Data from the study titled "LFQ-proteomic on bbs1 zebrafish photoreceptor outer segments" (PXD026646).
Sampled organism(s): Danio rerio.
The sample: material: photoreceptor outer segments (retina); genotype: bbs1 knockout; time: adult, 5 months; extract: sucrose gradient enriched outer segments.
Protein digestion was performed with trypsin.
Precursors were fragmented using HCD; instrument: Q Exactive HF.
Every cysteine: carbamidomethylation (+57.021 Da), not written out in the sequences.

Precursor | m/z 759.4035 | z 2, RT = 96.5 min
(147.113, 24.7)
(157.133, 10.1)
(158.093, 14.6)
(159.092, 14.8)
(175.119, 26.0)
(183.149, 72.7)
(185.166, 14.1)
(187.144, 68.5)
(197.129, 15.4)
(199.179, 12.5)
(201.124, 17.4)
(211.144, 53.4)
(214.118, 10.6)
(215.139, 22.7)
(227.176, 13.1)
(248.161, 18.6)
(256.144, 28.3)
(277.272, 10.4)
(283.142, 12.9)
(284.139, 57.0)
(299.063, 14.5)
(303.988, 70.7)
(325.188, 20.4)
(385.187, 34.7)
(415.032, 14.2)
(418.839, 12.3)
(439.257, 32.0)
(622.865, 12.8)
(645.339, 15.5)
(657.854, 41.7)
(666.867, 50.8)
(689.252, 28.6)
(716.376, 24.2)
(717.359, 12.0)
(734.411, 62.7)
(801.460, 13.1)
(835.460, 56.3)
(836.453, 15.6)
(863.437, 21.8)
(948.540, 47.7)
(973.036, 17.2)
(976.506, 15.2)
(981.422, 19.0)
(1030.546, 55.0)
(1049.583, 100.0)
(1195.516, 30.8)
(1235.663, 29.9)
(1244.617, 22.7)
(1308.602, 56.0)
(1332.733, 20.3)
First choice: NAPWTLTPEFLTK, probability 99%
Modified residues: none
Elemental formula: C72H108N16O20
Mass error: -0.1 ppm
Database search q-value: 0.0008
Source protein: choline-phosphate cytidylyltransferase (pcyt1aa, A0A8M9Q8R8)
Protein positions: 145-157
Protein's organism: Danio rerio
Order taken from the database: N1-A2, P8-L11
Identified fragments:
- 147.11: y1
- 248.16: y2
- 734.41: y6
- 835.46: y7
- 948.54: y8
- 1049.58: y9
- 1235.66: y10
- 1332.73: y11
- 666.87: y11(2+)
- 283.14: b3
- 657.85: y11-H2O(2+)
- 863.44: b8-H2O
- 158.09: a2
- 385.19: internal PWT
- 159.09: imm. W